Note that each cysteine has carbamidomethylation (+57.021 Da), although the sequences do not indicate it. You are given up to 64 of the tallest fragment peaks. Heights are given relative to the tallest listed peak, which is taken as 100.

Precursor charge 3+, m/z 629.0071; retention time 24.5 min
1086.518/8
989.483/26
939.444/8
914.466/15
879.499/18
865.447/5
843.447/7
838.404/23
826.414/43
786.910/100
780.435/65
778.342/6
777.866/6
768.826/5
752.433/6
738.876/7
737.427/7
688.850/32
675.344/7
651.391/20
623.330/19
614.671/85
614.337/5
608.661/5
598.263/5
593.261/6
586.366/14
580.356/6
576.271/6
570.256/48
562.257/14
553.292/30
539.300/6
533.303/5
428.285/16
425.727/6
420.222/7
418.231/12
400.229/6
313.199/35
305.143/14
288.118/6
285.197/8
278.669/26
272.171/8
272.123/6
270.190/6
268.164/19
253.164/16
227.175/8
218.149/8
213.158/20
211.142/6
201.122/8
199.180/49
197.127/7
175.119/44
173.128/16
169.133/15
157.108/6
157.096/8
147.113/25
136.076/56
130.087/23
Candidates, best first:
1. [+43.0058]-LRPVAAEVYGTERQPR	99%
Modifications: carbamylation on the N-terminus
Calculated monoisotopic mass: 1883.9966 Da
Mass error: +1.5 ppm
Bond coverage: 12 of 15
Protein match: Lactotransferrin (LTF, P02788)
Position in protein: 93-108
Observed mass: 1883.999 Da
Order not fixed by the main ion series: P3-V4, G10-E12
Peak labels:
1086.518/8 [unassigned]
989.483/26 [y8-NH3]
939.444/8 [unassigned]
914.466/15 [unassigned]
879.499/18 [b8]
865.447/5 [unassigned]
843.447/7 [y7]
838.404/23 [unassigned]
826.414/43 [y7-NH3]
786.910/100 [y14++]
780.435/65 [b7]
778.342/6 [unassigned]
777.866/6 [unassigned]
768.826/5 [unassigned]
752.433/6 [unassigned]
738.876/7 [unassigned]
737.427/7 [unassigned]
688.850/32 [y12++]
675.344/7 [unassigned]
651.391/20 [b6]
623.330/19 [prec-NH3+++]
614.671/85 [unassigned]
614.337/5 [unassigned]
608.661/5 [unassigned]
598.263/5 [unassigned]
593.261/6 [unassigned]
586.366/14 [unassigned]
580.356/6 [b5]
576.271/6 [unassigned]
570.256/48 [unassigned]
562.257/14 [unassigned]
553.292/30 [y9++]
539.300/6 [y4-NH3]
533.303/5 [unassigned]
428.285/16 [unassigned]
425.727/6 [unassigned]
420.222/7 [unassigned]
418.231/12 [unassigned]
400.229/6 [y3]
313.199/35 [b2]
305.143/14 [unassigned]
288.118/6 [GTE internal]
285.197/8 [unassigned]
278.669/26 [y4++]
272.171/8 [y2]
272.123/6 [AAE internal]
270.190/6 [unassigned]
268.164/19 [PVA internal]
253.164/16 [unassigned]
227.175/8 [unassigned]
218.149/8 [unassigned]
213.158/20 [unassigned]
211.142/6 [unassigned]
201.122/8 [unassigned]
199.180/49 [unassigned]
197.127/7 [PV internal]
175.119/44 [y1]
173.128/16 [unassigned]
169.133/15 [PV-CO internal]
157.108/6 [y1-H2O]
157.096/8 [b1]
147.113/25 [unassigned]
136.076/56 [Y immonium]
130.087/23 [unassigned]

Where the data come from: Source organism: Homo sapiens. Experimental condition: material: lung tissue; clinical group: adjacent non-tumor lung; method: label-free LC-MS/MS, Q Exactive, basic reversed-phase fractionation; fraction: bRPLC fraction 03. Enzyme used for proteolysis: trypsin. Note that fragmentation was by HCD.